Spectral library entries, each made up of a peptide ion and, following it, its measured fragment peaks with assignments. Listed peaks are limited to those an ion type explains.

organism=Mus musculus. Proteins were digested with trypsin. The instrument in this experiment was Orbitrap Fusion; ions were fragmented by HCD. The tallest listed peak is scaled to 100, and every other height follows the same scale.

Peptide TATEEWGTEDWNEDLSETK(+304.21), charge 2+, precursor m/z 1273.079
159.092:25 (immonium W),
173.093:31 (b_2),
256.130:17 (b_3-H2O),
360.141:34 (int TEE),
403.182:21 (b_4),
451.322:97 (y_1),
514.217:22 (b_5-H2O),
532.227:23 (b_5),
552.370:70 (y_2),
681.414:42 (y_3),
768.445:100 (y_4),
881.530:45 (y_5),
996.556:49 (y_6),
1239.644:28 (y_8)
Chance of being right: 0.99

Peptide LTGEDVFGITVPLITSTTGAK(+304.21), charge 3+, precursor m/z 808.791
120.081:21 (immonium F),
197.129:9 (b_2-H2O),
215.139:18 (b_2),
254.151:14 (b_3-H2O),
302.098:9 (int GED),
305.215:10 (whole tag),
324.229:13 (int PLI),
403.146:14 (int TGED),
425.277:13 (int PLIT),
451.322:100 (y_1),
522.359:32 (y_2),
579.381:91 (y_3),
615.303:13 (b_6),
680.428:45 (y_4),
718.410:10 (y_18 3+),
781.477:18 (y_5),
801.375:11 (b_8-H2O),
868.507:14 (y_6),
969.557:14 (y_7),
1015.511:13 (b_10-H2O),
1114.573:12 (b_11-H2O),
1132.600:10 (b_11)
Chance of being right: 0.99

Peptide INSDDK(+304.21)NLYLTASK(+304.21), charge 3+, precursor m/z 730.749
136.076:31 (immonium Y),
200.139:19 (a_2),
202.083:9 (int NS),
228.135:27 (b_2),
249.160:19 (int LY-CO),
277.155:13 (int LY),
305.215:36 (whole tag),
451.322:63 (y_1),
480.264:11 (b_6-H2O 2+),
489.268:17 (b_6 2+),
537.778:21 (b_7-NH3 2+),
538.354:81 (y_2),
546.287:17 (b_7 2+),
547.354:12 (int K(+304.21)N),
594.314:8 (b_8-NH3 2+),
609.391:63 (y_3),
662.380:13 (int DK(+304.21)N),
663.367:14 (int DDK(+304.21)),
710.439:100 (y_4),
732.387:14 (b_10-NH3 2+),
750.398:10 (int SDDK(+304.21)),
777.407:11 (int DDK(+304.21)N),
805.508:10 (y_5-H2O),
823.523:66 (y_5),
977.527:17 (b_6),
986.586:35 (y_6)
Chance of being right: 0.99

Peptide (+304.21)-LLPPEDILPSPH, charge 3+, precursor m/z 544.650
110.072:9 (immonium H),
156.078:20 (y_1),
157.098:2 (int PS-CO),
167.082:5 (int PS-H2O),
185.093:6 (int PS),
195.114:5 (int PP),
219.112:3 (y_4 2+),
227.104:3 (int PE),
235.120:23 (y_2-H2O),
253.131:43 (y_2),
305.217:9 (whole tag),
324.157:5 (int PPE),
340.164:5 (y_3),
342.132:12 (int PED),
390.306:11 (a_1),
418.302:57 (b_1),
419.205:5 (y_4-H2O),
437.217:25 (y_4),
439.185:26 (int PPED),
455.216:5 (int PEDI),
503.393:6 (a_2),
531.387:100 (b_2),
550.301:5 (y_5),
552.271:4 (int PPEDI),
568.302:2 (int PEDIL),
665.352:3 (int PPEDIL),
778.413:2 (y_7),
969.564:12 (b_6),
1004.508:4 (y_9)
Chance of being right: 0.99

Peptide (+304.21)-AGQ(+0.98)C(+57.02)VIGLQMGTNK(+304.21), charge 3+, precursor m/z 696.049
101.071:14 (immonium Q),
104.053:20 (immonium M),
305.216:29 (whole tag),
433.276:19 (b_2),
451.322:100 (y_1),
562.318:16 (b_3),
565.364:20 (y_2),
705.425:14 (y_4-H2O),
722.350:75 (b_4),
723.436:60 (y_4),
793.424:14 (a_5),
821.418:99 (b_5),
854.472:31 (y_5),
934.504:31 (b_6),
991.523:75 (b_7),
1104.613:16 (b_8)
Chance of being right: 0.99